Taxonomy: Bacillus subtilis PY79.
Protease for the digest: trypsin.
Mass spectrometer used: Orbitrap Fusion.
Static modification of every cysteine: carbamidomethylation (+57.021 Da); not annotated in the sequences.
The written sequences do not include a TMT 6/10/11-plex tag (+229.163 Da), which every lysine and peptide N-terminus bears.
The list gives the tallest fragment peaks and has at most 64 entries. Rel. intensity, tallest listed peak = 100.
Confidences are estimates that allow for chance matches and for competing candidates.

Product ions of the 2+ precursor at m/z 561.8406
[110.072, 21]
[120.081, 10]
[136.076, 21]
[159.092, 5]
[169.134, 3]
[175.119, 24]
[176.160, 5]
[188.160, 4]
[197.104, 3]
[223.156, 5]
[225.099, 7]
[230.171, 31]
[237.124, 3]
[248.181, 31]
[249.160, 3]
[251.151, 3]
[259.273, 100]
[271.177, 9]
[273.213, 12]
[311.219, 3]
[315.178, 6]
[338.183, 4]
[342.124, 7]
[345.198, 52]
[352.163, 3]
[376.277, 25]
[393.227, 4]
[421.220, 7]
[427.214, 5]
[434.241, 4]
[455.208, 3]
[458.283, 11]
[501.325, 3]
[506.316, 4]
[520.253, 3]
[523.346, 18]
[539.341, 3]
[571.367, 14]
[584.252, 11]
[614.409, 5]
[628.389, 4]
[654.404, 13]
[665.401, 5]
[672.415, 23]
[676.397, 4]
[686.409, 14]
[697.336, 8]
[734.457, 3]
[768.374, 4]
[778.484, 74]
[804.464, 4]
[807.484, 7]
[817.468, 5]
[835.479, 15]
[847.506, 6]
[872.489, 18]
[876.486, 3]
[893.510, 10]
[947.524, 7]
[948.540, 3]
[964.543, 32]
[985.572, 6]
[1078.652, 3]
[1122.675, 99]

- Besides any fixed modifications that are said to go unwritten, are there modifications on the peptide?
  Yes, modified as follows: deamidation on N1.

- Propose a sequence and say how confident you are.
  {"N(+0.98)LLTYLR": "99%"}

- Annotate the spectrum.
  prec = 1122.675 | y6 = 778.484 | b1 = 345.198 | tag ion = 230.171 | y1 = 175.119 | b4 = 672.415 | imm Y = 136.076 | b5 = 835.479 | b3 = 571.367 | b4-H2O = 654.404 | b2 = 458.283 | y2-NH3 = 271.177 | a5 = 807.484 | y5 = 665.401 | b5-H2O = 817.468 | y3-NH3 = 434.241

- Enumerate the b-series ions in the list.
  b1, b2, b3, b4 and b5.

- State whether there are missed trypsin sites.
  None present.